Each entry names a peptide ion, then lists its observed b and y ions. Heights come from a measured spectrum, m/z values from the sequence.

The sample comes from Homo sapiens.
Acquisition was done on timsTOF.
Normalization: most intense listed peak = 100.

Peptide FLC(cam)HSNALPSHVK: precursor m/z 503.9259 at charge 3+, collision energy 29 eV
284.166|29 "y5 2+"
415.684|33 "b7 2+"
421.190|21 "b3"
470.272|25 "y4"
545.294|36 "y10 2+"
558.249|24 "b4"
567.325|100 "y5"
625.309|15 "y11 2+"
680.409|18 "y6"
751.446|36 "y7"
759.324|24 "b6"
830.361|21 "b7"
865.489|13 "y8"
952.521|16 "y9"

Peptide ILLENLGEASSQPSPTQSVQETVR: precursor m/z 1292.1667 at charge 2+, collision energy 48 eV
274.187|100 "y2"
583.345|77 "b5"
632.336|52 "y5"
753.451|66 "b7"
818.437|91 "y7"
882.493|69 "b8"
1127.594|45 "b11"
1144.596|32 "y10"
1231.628|39 "y11"
1255.653|58 "b12"
1328.680|58 "y12"
1439.738|33 "b14"
1456.739|55 "y13"

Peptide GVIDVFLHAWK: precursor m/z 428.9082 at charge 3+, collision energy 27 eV
333.192|25 "y2"
404.229|48 "y3"
541.288|100 "y4"
654.372|28 "y5"
801.441|44 "y6"
900.509|22 "y7"
1015.536|54 "y8"

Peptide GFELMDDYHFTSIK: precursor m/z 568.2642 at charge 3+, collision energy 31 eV
205.097|36 "b2"
260.197|43 "y2"
334.140|36 "b3"
347.229|35 "y3"
366.706|56 "y6 2+"
447.224|28 "b4"
448.237|21 "y7 2+"
448.277|54 "y4"
563.264|33 "y9 2+"
595.345|32 "y5"
628.784|100 "y10 2+"
685.326|60 "y11 2+"
732.404|69 "y6"
749.848|52 "y12 2+"
895.467|31 "y7"
1010.494|65 "y8"
1125.521|36 "y9"
1256.562|25 "y10"

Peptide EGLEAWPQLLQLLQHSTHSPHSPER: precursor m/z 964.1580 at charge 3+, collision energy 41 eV
300.155|70 "b3"
313.156|37 "y5 2+"
401.214|71 "y3"
429.198|49 "b4"
473.728|76 "y8 2+"
488.246|79 "y4"
500.235|84 "b5"
636.297|80 "y11 2+"
686.314|76 "b6"
700.327|94 "y12 2+"
722.358|26 "y6"
756.869|19 "y13 2+"
813.411|58 "y14 2+"
933.982|83 "y16 2+"
946.449|24 "y8"
990.524|59 "y17 2+"
1085.058|49 "b19 2+"
1103.080|80 "y19 2+"
1134.529|30 "y10"
1196.120|100 "y20 2+"
1202.114|49 "b21 2+"
1231.638|36 "y21 2+"
1271.588|24 "y11"
1296.159|26 "y22 2+"

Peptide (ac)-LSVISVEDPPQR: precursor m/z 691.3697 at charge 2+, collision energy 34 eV
243.134|45 "b2"
342.202|37 "b3"
400.230|25 "y3"
455.286|25 "b4"
497.283|100 "y4"
542.318|20 "b5"
612.310|16 "y5"
641.387|30 "b6"
741.353|47 "y6"
770.429|18 "b7"
840.421|28 "y7"
885.456|17 "b8"
927.453|51 "y8"
982.509|13 "b9"
1040.537|14 "y9"
1139.605|19 "y10"
1226.638|25 "y11"

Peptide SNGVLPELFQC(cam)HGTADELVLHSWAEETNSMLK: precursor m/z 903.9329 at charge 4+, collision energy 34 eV
259.104|100 "b3"
358.172|83 "b4"
471.256|91 "b5"
693.360|52 "y6"
716.830|72 "y12 2+"
957.504|47 "b9"
1022.482|42 "y9"
1087.525|84 "y19 2+"
1208.562|40 "y10"
1432.653|30 "y12"

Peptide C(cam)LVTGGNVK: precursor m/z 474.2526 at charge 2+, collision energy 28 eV
246.181|65 "y2"
274.122|41 "b2"
360.224|24 "y3"
417.246|74 "y4"
474.238|98 "b4"
474.267|100 "y5"
575.315|71 "y6"
674.383|33 "y7"
702.324|80 "b7"
787.467|54 "y8"
801.392|49 "b8"

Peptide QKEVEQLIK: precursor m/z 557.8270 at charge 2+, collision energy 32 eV
257.161|24 "b2"
260.197|22 "y2"
373.281|15 "y3"
386.203|6 "b3"
485.272|23 "b4"
501.340|25 "y4"
614.314|14 "b5"
630.382|68 "y5"
729.451|10 "y6"
742.373|18 "b6"
855.457|17 "b7"
858.493|100 "y7"
968.541|18 "b8"
986.588|15 "y8"

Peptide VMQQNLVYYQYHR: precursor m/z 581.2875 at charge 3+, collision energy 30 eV
238.124|17 "y3 2+"
312.178|23 "y2"
359.175|20 "b3"
383.685|12 "y5 2+"
465.217|13 "y6 2+"
475.241|14 "y3"
487.233|8 "b4"
514.751|17 "y7 2+"
571.293|28 "y8 2+"
601.276|6 "b5"
603.300|44 "y4"
628.315|12 "y9 2+"
692.344|50 "y10 2+"
714.360|31 "b6"
756.373|24 "y11 2+"
766.363|39 "y5"
813.429|15 "b7"
821.893|28 "y12 2+"
929.426|100 "y6"
976.492|10 "b8"
1028.495|24 "y7"
1141.579|4 "y8"
1255.622|9 "y9"
1383.680|6 "y10"

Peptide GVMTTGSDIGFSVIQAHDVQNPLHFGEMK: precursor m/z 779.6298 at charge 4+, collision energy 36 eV
278.153|33 "y2"
288.138|71 "b3"
374.676|100 "y6 2+"
389.185|44 "b4"
431.218|41 "y7 2+"
464.217|19 "y4"
479.744|32 "y8 2+"
490.233|52 "b5"
536.766|24 "y9 2+"
547.254|24 "b6"
600.795|37 "y10 2+"
611.286|26 "y5"
650.329|40 "y11 2+"
707.843|55 "y12 2+"
748.345|99 "y6"
749.313|20 "b8"
776.372|78 "y13 2+"
811.891|41 "y14 2+"
851.417|30 "b17 2+"
861.429|46 "y7"
862.398|32 "b9"
875.920|46 "y15 2+"
908.930|60 "b18 2+"
919.419|44 "b10"
932.462|89 "y16 2+"
958.465|30 "b19 2+"
958.482|54 "y8"
981.996|30 "y17 2+"
1025.512|81 "y18 2+"
1066.487|52 "b11"
1072.524|59 "y9"
1099.047|30 "y19 2+"
1127.557|88 "y20 2+"
1128.042|18 "b22 2+"
1184.099|48 "y21 2+"
1184.584|57 "b23 2+"
1241.613|46 "y22 2+"
1299.651|22 "y11"
1313.640|48 "y24 2+"
1364.163|58 "y25 2+"
1365.672|31 "b14"

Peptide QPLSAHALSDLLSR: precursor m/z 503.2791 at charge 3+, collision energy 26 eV
375.235|46 "y3"
488.319|16 "y4"
497.272|47 "b5"
506.283|43 "y9 2+"
541.801|38 "y10 2+"
585.317|36 "y11 2+"
603.346|19 "y5"
634.331|28 "b6"
641.859|91 "y12 2+"
690.378|100 "y6"
690.386|21 "y13 2+"
705.368|35 "b7"
803.462|22 "y7"
874.499|28 "y8"